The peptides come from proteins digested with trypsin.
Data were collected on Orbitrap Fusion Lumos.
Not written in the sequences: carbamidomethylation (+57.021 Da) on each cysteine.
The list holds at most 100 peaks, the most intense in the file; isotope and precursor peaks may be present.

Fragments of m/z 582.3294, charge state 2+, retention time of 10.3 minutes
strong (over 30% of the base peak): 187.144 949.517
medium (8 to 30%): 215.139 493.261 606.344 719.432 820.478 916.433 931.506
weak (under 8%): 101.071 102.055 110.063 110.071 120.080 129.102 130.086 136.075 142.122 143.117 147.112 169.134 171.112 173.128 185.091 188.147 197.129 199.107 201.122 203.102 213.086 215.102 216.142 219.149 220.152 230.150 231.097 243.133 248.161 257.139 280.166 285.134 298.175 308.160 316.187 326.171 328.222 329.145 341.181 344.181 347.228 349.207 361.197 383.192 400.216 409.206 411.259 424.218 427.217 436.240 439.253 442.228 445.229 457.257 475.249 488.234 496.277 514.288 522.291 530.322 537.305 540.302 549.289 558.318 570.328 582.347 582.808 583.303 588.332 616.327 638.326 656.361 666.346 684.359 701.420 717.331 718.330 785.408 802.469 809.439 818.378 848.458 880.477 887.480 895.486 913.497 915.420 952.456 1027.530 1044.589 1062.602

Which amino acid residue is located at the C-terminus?
Lysine, K.

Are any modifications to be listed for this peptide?
No, none to report.

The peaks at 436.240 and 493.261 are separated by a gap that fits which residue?
The gap amounts to 57.021; the matching residue is glycine (G) at residue mass 57.021.

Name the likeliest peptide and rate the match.
TIETLLGSTTK
Conf.: high

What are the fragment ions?
y1 147.112, y2 248.161, y3 349.207, y4 436.240, y5 493.261, y6 606.344, y7 719.432, y8 820.478, y9 949.517, y10 1062.602, b2 215.139, b3 344.181, b4 445.229, y1-H2O 129.102, y1-NH3 130.086, y2-H2O 230.150, y5-H2O 475.249, y6-H2O 588.332, y7-H2O 701.420, y8-H2O 802.469, y9-H2O 931.506, y10-H2O 1044.589, b2-H2O 197.129, b3-H2O 326.171, b4-H2O 427.217, b5-H2O 540.302, a2 187.144, a3 316.187, int(LG-CO) 143.117, int(LG) 171.112, int(TT-H2O) 185.091, int(TT) 203.102, int(ET-H2O) 213.086, int(ET) 231.097, int(IE) 243.133, int(TLL) 328.222, Imm-E 102.055, a2 13C 188.147, b2 13C 216.142